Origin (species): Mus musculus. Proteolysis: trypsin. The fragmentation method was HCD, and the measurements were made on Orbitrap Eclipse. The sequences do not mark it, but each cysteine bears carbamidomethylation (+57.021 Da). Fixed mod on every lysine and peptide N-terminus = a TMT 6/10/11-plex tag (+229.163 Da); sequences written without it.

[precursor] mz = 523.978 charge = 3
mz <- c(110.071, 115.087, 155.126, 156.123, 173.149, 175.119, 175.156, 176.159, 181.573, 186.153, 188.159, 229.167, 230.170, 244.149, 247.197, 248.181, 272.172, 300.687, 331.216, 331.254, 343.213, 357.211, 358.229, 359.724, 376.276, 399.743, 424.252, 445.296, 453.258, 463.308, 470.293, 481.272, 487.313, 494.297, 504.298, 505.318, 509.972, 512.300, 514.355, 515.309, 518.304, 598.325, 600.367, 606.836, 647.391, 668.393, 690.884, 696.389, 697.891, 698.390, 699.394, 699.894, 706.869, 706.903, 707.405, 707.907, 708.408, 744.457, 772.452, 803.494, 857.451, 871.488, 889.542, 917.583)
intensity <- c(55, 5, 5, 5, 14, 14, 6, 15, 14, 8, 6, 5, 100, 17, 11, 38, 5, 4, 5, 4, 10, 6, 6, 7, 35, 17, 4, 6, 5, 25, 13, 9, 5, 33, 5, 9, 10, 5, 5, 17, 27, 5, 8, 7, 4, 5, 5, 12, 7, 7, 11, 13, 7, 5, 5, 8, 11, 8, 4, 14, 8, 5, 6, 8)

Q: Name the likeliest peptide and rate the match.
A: GLRSEHREK
Estimated probability: 95%
Runners-up: none

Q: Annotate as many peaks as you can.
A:
| m/z | ion |
|---|---|
| 376.28 | y1 |
| 505.32 | y2 |
| 331.22 | y3^2+ |
| 399.74 | y4^2+ |
| 772.45 | b5 |
| 487.31 | y2-18 |
| 744.46 | a5 |
| 518.30 | prec-17^3+ |
| 110.07 | imm(H) |
| 230.17 | cleaved tag |

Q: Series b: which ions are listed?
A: b5.

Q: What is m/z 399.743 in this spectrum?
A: m/z 399.743, ion y4^2+, the last 4 residues (HREK), charge 2+.

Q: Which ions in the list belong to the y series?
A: y1, y2, y3 and y4.

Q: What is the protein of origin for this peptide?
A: Dihydrolipoyllysine-residue succinyltransferase component of 2-oxoglutarate dehydrogenase complex, mitochondrial (Dlst, Q9D2G2), residues 219 to 227.